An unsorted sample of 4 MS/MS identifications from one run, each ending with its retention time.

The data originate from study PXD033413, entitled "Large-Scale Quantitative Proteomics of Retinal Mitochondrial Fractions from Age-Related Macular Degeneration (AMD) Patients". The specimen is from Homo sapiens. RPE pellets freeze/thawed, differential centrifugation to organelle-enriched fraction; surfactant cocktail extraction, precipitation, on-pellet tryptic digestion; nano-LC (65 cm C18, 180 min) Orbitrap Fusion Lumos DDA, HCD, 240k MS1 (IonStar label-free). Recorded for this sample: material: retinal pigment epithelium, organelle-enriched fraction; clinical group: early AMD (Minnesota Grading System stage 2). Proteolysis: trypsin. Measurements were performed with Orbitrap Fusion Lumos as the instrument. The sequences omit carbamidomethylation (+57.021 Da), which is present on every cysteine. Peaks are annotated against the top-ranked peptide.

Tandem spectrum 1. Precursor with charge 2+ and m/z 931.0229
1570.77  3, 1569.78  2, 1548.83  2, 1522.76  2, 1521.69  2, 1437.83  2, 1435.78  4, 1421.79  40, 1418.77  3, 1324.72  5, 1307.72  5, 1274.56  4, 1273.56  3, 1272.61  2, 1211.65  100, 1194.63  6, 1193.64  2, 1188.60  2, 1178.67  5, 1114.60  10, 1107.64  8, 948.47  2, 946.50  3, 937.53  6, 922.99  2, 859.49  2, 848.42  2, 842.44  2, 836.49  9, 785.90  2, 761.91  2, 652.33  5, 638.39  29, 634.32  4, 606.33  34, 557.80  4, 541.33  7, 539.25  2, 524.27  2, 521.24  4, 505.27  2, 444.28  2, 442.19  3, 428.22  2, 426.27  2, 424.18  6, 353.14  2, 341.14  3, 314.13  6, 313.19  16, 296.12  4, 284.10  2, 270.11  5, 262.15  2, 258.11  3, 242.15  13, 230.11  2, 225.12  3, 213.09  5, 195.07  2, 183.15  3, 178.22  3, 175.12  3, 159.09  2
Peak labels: 444.28 [y4] | 541.33 [y5] | 638.39 [y6] | 836.49 [y8] | 937.53 [y9] | 1107.64 [y11] | 1178.67 [y12] | 1307.72 [y13] | 1435.78 [y14] | 242.15 [b2] | 313.19 [b3] | 426.27 [b4] | 225.12 [b2-NH3] | 258.11 [internal EAG]
ID: LQALQEAGLTPTPPPSLK (prob. 0.99)
RT (min): 86.6

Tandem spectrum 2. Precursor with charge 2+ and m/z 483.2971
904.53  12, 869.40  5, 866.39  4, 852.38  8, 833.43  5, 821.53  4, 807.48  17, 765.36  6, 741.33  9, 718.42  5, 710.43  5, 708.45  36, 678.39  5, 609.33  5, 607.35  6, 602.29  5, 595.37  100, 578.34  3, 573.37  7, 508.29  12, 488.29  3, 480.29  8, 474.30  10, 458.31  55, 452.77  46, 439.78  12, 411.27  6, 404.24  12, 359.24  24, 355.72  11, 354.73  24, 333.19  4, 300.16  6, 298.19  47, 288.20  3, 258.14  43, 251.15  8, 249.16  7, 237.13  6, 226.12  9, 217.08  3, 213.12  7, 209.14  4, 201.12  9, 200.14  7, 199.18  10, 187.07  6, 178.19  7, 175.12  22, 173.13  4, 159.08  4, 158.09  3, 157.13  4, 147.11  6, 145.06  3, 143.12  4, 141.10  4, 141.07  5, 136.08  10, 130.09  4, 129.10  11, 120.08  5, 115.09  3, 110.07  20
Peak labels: 175.12 [y1] | 288.20 [y2] | 359.24 [y3] | 458.31 [y4] | 595.37 [y5] | 298.19 [y5²⁺] | 708.45 [y6] | 354.73 [y6²⁺] | 821.53 [y7] | 411.27 [y7²⁺] | 439.78 [y8²⁺] | 145.06 [b2] | 258.14 [b3] | 508.29 [b5] | 607.35 [b6] | 678.39 [b7] | 158.09 [y1-NH3] | 578.34 [y5-NH3] | 480.29 [a5] | 474.30 [parent-H2O²⁺] | 209.14 [internal HV-CO] | 237.13 [internal HV] | 251.15 [internal LH] | 110.07 [H immonium]
ID: SGLLHVAIR (prob. 0.99)
RT (min): 47.4

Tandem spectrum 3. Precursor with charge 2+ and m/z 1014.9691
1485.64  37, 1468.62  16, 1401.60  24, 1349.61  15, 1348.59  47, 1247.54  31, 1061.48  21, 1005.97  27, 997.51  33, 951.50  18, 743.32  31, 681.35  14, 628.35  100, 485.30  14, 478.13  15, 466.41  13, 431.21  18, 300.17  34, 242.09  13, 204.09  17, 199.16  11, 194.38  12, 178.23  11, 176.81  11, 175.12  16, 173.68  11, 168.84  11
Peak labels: 175.12 [y1] | 628.35 [y5] | 1061.48 [y9] | 1247.54 [y11] | 1348.59 [y12] | 1485.64 [y13] | 743.32 [y13²⁺] | 300.17 [b2] | 431.21 [b3] | 681.35 [b5] | 1401.60 [b12] | 1468.62 [y13-NH3] | 1005.97 [parent-H2O²⁺]
ID: WLMLHTADSACDPNNKR (prob. 0.99)
RT (min): 45.3

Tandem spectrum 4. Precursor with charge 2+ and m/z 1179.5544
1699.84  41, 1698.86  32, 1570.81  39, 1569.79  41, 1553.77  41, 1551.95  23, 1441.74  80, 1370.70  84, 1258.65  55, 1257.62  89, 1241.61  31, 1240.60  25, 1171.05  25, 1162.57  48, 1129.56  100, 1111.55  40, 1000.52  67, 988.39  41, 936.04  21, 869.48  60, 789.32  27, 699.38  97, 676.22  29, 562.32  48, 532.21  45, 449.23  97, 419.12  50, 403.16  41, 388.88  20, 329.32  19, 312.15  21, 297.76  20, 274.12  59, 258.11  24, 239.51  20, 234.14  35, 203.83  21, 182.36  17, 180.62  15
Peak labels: 234.14 [y2] | 449.23 [y4] | 562.32 [y5] | 699.38 [y6] | 869.48 [y8] | 1000.52 [y9] | 1129.56 [y10] | 1257.62 [y11] | 1370.70 [y12] | 1441.74 [y13] | 1569.79 [y14] | 1698.86 [y15] | 274.12 [b2] | 403.16 [b3] | 532.21 [b4] | 789.32 [b6] | 988.39 [b8] | 1111.55 [y10-H2O] | 1240.60 [y11-NH3] | 1171.05 [parent-NH3²⁺] | 258.11 [internal EQ] | 419.12 [internal CEE] | 1241.61 [y11-NH3 M+1]
ID: ICEEQEQALQEMGLHLSQSK (prob. 0.99)
RT (min): 80.9